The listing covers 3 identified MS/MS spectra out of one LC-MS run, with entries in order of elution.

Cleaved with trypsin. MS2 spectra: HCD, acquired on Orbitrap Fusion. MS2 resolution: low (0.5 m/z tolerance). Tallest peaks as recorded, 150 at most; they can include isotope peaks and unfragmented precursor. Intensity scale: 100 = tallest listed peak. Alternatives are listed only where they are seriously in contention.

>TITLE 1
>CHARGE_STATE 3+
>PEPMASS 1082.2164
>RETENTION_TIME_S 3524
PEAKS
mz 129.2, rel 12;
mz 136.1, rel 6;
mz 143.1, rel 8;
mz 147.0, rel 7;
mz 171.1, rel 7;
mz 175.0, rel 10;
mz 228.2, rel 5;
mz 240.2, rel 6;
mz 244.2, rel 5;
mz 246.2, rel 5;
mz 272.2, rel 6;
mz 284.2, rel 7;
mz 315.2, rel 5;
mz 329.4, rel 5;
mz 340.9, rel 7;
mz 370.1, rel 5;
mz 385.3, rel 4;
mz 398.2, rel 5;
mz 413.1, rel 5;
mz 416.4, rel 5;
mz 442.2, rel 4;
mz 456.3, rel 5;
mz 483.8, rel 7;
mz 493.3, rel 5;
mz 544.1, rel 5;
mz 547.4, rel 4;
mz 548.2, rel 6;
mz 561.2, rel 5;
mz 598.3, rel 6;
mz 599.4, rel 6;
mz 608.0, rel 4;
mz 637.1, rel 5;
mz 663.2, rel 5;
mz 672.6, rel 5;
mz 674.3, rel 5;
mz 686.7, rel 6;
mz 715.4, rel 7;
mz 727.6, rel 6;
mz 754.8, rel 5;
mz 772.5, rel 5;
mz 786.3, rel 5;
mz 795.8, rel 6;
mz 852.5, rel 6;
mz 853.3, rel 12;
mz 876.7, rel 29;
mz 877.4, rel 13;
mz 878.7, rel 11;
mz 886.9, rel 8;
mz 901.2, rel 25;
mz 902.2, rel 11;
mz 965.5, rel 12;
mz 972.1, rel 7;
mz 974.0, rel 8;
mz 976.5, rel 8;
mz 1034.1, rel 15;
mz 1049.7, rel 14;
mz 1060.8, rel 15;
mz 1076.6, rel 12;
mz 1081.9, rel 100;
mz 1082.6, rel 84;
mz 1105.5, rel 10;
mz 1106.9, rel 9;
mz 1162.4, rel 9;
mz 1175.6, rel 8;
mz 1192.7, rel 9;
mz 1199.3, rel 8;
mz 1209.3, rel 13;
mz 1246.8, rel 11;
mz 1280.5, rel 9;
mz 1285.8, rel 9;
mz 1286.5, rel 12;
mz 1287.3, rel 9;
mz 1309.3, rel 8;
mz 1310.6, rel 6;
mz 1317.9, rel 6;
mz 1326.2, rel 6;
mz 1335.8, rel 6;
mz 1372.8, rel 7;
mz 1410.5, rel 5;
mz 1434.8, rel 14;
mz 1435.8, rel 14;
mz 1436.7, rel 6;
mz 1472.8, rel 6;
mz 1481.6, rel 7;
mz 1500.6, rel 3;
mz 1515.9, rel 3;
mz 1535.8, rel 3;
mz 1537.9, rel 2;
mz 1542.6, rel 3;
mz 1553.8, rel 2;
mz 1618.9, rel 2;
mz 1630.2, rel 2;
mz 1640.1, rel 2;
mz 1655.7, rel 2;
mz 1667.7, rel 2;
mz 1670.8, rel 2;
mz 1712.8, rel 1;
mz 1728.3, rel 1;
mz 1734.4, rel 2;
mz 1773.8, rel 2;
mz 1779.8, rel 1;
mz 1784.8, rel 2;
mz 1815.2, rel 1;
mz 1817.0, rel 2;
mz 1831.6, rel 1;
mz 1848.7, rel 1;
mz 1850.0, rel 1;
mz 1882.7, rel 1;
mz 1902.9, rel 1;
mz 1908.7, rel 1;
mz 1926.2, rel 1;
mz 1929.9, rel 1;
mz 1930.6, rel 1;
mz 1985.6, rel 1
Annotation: y1 at 147.0, y2 at 246.2, y4 at 416.4, y7 at 772.5, y9 at 976.5, y10 at 1105.5, y14²⁺ at 795.8, y26²⁺ at 1481.6, y27²⁺ at 1537.9, b2 at 171.1, b3 at 284.2, b4 at 413.1, b14 at 1542.6, b15 at 1655.7, b16 at 1784.8, b27²⁺ at 1500.6, y1-H2O at 129.2, y2-H2O at 228.2, y21-H2O²⁺ at 1199.3, b26-H2O²⁺ at 1434.8, a2 at 143.1, a4 at 385.3, p-H2O³⁺ at 1076.6
Match: AVIESENSAERDQLLENLQEGM(ox)EVKGIVK (99%)
Matched intensity: 17%

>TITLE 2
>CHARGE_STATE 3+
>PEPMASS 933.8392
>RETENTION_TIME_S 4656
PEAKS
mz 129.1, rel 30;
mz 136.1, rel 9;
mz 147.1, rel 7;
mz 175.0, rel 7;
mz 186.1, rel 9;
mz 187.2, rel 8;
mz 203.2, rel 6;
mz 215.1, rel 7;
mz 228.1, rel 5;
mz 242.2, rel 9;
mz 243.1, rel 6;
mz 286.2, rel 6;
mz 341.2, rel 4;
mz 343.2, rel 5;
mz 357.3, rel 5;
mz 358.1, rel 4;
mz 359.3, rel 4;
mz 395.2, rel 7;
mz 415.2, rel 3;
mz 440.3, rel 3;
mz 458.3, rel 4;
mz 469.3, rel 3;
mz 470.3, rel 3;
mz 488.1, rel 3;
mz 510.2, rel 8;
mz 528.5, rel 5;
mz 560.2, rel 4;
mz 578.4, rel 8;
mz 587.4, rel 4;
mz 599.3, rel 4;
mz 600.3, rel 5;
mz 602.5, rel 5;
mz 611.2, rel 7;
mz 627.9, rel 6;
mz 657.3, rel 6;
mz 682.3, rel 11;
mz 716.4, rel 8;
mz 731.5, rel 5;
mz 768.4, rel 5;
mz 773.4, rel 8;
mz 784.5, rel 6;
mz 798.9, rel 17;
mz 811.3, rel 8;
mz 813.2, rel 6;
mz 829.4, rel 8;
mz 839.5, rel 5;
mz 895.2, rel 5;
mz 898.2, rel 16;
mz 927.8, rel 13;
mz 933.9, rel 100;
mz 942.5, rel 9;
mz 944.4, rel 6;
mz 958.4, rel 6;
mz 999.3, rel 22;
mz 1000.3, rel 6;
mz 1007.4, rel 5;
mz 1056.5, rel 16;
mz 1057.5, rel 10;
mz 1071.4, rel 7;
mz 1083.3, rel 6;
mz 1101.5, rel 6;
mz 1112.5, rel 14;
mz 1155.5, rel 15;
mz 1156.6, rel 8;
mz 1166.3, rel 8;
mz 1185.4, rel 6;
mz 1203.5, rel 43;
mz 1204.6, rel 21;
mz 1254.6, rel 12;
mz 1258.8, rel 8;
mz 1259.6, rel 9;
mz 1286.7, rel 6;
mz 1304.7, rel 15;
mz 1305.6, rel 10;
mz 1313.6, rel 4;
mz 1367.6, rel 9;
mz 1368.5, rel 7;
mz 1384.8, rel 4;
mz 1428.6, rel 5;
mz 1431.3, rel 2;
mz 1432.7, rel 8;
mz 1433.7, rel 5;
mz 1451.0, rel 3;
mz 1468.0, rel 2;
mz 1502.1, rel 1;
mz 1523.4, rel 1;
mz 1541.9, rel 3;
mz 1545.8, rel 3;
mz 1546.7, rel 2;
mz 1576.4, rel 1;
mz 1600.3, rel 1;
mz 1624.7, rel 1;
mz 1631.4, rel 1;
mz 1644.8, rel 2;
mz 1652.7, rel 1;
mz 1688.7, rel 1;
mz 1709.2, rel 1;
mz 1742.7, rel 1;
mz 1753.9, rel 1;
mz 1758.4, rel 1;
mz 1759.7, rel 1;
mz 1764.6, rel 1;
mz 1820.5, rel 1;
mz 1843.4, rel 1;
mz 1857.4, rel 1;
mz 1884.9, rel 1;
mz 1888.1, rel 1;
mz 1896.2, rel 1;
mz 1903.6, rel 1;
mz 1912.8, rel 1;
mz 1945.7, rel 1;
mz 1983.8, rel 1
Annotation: y1 at 147.1, y4 at 488.1, y11 at 1203.5, y11²⁺ at 602.5, y12 at 1304.7, y13 at 1432.7, y14 at 1545.8, y14²⁺ at 773.4, y15 at 1644.8, y20²⁺ at 1101.5, y21²⁺ at 1166.3, y23²⁺ at 1258.8, b4 at 341.2, b5 at 469.3, b10 at 1056.5, b11 at 1155.5, b11²⁺ at 578.4, b12 at 1254.6, b12²⁺ at 627.9, b13 at 1367.6, b15²⁺ at 798.9, b21²⁺ at 1083.3, y1-H2O at 129.1, y2-H2O at 242.2, y12-H2O at 1286.7, y14-H2O³⁺ or y14-NH3³⁺ at 510.2, p-H2O³⁺ at 927.8, b10+i at 1057.5, y11+i at 1204.6, y12+i at 1305.6, b13+i at 1368.5, y13+i at 1433.7, y14+i at 1546.7
Match: GLIGKEEDDVVVIKTPGGEVEFEVIK (99%)
Matched intensity: 42%

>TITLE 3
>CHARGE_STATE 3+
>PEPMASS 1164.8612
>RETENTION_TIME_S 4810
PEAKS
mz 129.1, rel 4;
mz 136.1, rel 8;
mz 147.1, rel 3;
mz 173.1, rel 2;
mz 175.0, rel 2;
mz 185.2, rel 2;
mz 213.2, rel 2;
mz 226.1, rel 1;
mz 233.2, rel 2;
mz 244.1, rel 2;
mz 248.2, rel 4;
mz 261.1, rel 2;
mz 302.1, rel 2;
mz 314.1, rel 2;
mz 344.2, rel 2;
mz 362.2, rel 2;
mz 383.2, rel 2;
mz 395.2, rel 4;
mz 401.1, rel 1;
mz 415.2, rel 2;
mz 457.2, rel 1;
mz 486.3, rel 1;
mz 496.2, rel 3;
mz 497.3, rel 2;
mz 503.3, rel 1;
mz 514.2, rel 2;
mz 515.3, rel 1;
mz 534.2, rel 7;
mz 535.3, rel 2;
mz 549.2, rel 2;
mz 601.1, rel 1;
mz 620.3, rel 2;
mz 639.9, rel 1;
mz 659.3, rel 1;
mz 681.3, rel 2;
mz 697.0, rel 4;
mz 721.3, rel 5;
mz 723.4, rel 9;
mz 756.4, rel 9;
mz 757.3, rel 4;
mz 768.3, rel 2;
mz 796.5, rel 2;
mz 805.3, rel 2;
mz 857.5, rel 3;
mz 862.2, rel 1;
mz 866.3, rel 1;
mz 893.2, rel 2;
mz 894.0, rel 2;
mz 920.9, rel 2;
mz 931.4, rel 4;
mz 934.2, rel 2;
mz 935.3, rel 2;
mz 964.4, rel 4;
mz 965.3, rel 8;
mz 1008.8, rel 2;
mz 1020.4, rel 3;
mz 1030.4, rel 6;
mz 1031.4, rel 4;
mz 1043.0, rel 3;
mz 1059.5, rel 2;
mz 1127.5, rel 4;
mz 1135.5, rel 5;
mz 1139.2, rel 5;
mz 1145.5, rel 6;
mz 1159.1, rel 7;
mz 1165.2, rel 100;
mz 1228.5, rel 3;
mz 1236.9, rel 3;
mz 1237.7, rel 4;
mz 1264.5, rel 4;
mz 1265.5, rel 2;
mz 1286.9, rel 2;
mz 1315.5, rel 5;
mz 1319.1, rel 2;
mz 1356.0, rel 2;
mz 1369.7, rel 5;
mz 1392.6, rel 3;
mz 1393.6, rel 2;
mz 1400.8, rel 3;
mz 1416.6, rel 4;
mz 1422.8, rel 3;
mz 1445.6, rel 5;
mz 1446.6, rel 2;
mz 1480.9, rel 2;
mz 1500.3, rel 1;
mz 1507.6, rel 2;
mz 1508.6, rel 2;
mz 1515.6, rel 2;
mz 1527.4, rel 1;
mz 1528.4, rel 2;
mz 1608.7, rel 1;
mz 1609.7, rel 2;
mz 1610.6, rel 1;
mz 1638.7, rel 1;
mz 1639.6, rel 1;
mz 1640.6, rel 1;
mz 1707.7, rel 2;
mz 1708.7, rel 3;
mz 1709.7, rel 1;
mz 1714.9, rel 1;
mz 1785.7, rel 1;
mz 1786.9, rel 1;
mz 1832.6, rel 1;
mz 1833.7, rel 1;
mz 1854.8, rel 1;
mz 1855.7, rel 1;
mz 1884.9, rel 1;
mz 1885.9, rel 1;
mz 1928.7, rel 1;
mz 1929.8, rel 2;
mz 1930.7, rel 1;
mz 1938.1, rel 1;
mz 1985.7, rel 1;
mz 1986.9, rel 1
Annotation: y1 at 147.1, y2 at 248.2, y3 at 395.2, y4 at 496.2, y5 at 659.3, y6 at 756.4, y7 at 857.5, y8 at 1020.4, y9 at 1135.5, y10 at 1264.5, y11 at 1392.6, y11²⁺ at 697.0, y12 at 1507.6, y13 at 1638.7, y14 at 1785.7, y15 at 1884.9, b4 at 534.2, b5 at 681.3, b6 at 768.3, b7 at 931.4, b8 at 1030.4, b9 at 1145.5, b12 at 1445.6, b12²⁺ at 723.4, b13 at 1608.7, b13²⁺ at 805.3, b14 at 1707.7, b15 at 1854.8, b16 at 1985.7, b20²⁺ at 1236.9, b2-H2O at 302.1, b3-H2O at 401.1, b9-H2O at 1127.5, p-H2O³⁺ at 1159.1, Y immonium at 136.1, b4+i at 535.3, y6+i at 757.3, b8+i at 1031.4, y10+i at 1265.5, y11+i at 1393.6, b12+i at 1446.6, y12+i at 1508.6, y13+i at 1639.6, b14+i at 1708.7, y14+i at 1786.9, y15+i at 1885.9, b16+i at 1986.9
Match: RYVDFSYVDGNEYVFMDKEDYTPYTFTK (99%)
Matched intensity: 38%